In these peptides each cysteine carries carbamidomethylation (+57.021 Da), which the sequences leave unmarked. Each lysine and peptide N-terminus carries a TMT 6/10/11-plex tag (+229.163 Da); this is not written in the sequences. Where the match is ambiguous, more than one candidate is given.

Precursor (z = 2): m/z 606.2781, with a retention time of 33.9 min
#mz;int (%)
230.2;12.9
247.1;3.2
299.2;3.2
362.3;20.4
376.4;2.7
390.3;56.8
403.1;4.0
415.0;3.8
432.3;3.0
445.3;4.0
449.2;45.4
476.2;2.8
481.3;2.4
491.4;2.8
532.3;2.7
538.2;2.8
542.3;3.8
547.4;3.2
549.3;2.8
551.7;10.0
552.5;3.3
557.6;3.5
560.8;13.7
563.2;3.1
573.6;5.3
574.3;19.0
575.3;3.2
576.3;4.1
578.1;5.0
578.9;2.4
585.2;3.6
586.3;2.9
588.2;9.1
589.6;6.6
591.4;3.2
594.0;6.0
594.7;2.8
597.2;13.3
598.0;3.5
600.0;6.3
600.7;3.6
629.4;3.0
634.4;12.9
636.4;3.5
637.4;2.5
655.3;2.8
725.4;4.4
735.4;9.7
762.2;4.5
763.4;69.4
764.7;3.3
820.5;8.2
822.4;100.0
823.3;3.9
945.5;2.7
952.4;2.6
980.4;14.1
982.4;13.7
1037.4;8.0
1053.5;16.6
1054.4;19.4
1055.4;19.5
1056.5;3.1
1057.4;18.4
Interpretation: CPFEGCGR (99%)
Elemental formula: C47[13C]4H79N14[15N]O15S2 | Error: -0.8 ppm | Intensity explained: 56% | Bonds covered: 7 of 7 | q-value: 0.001 | Observed mass: 1210.542 Da | Order taken from the database: none
Annotated peaks: 362.3: a1 | 390.3: b1 | 449.2: y4 | 597.2: precursor-H2O^2 | 634.4: b3 | 725.4: y6 | 735.4: a4 | 763.4: b4 | 820.5: b5 | 822.4: y7 | 823.3: y7 isotope | 952.4: a6 | 980.4: b6 | 1037.4: b7

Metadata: The sample was taken from Homo sapiens. Sample details: fraction: 17. Protease: trypsin. Spectra from Orbitrap Fusion Lumos, fragmentation method CID. Low-resolution MS/MS; allow 0.5 m/z on fragment masses.